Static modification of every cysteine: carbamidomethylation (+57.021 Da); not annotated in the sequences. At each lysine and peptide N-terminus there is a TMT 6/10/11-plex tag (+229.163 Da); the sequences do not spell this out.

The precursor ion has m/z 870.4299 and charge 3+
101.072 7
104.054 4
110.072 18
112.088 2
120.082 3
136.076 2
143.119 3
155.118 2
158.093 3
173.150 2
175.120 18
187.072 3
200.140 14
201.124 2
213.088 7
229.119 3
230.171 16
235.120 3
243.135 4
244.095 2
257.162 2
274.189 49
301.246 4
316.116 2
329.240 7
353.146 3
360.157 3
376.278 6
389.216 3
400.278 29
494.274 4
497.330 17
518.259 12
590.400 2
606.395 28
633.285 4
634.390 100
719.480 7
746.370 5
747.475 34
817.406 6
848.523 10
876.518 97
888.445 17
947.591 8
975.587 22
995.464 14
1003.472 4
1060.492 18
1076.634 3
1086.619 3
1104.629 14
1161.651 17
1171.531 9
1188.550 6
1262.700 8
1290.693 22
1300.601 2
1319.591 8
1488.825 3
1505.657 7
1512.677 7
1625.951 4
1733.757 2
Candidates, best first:
* VAPHLEVEGEMQGDAALDEDVR (99%)
Mods: only the fixed ones | Formula: C107[13C]4H178N29[15N]O40S | Precursor mass error: +1.4 ppm | Intensity explained: 89% | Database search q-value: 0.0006 | Protein's organism: Cupriavidus necator
Matched peaks: 101.072 = imm(Q), 104.054 = imm(M), 110.072 = imm(H), 112.088 = imm(R-NH3), 158.093 = y1-NH3, 175.120 = y1, 187.072 = int EG, 201.124 = int EV-CO, 229.119 = int EV, 230.171 = intact tag, 235.120 = int PH, 243.135 = int LE, 244.095 = int GDA, 257.162 = y2-NH3, 274.189 = y2, 301.246 = a1, 316.116 = int EGE, 329.240 = b1, 389.216 = y3, 400.278 = b2, 497.330 = b3, 518.259 = y4, 606.395 = a4, 633.285 = y5, 634.390 = b4, 719.480 = a5, 746.370 = y6, 747.475 = b5, 817.406 = y7, 848.523 = a6, 876.518 = b6, 888.445 = y8, 947.591 = a7, 975.587 = b7, 1003.472 = y9, 1060.492 = y10, 1076.634 = a8, 1086.619 = b8-H2O, 1104.629 = b8, 1161.651 = b9, 1171.531 = y11-NH3, 1188.550 = y11, 1262.700 = a10, 1290.693 = b10, 1319.591 = y12, 1505.657 = y14, 1733.757 = y16

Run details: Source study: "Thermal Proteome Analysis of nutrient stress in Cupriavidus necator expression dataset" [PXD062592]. The specimen is from Cupriavidus necator H16. The sample: strain: H16; material: cells. Protein digestion was performed with trypsin. Spectrometer: Q Exactive. Processing: isotope clusters collapsed and converted to charge 1; other peaks left as measured.